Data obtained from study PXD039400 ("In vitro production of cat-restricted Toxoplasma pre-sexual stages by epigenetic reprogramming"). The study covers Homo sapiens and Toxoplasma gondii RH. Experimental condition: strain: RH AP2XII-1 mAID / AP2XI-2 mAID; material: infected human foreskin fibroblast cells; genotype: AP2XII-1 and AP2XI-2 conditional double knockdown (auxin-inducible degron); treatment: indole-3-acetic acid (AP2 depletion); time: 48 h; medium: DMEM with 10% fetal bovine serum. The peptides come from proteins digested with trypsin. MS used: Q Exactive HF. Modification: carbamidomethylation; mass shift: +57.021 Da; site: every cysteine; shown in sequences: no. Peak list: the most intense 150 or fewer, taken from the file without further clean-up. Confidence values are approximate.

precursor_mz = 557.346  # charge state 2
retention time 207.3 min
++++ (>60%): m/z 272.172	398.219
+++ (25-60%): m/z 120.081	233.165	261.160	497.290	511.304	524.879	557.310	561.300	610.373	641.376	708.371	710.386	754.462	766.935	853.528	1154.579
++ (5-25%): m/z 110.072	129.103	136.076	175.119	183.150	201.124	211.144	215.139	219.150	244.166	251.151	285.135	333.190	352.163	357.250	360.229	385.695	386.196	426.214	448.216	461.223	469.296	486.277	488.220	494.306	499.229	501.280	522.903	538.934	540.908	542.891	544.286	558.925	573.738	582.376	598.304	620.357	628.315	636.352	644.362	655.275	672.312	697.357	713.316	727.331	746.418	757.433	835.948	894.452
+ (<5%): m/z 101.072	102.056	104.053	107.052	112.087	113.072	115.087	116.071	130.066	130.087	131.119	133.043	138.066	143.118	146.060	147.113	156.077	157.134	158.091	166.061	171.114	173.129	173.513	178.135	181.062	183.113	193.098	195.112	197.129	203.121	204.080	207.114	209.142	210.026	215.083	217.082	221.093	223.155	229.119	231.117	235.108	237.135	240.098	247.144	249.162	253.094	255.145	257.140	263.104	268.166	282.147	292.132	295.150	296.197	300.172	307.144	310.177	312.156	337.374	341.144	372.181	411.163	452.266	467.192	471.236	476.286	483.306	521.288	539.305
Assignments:
ion	m/z
y1	147.113
y2	244.166
y3	357.250
y4	494.306
y5	641.376
y6	754.462
y7	853.528
b2	261.160
b3	360.229
b6	757.433
y1-H2O	129.103
y1-NH3	130.087
a2	233.165
IFH internal	398.219
VIFH internal	497.290
IFHL internal	511.304
immonium H	110.072
immonium F	120.081
Top hit: LFVIFHLPK, 0.99
PTMs: none; Elemental formula: C58H88N12O10; Calculated mass: 1112.6746 Da; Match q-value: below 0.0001; Organism: Toxoplasma gondii; Precursor neutral mass: 1112.677 Da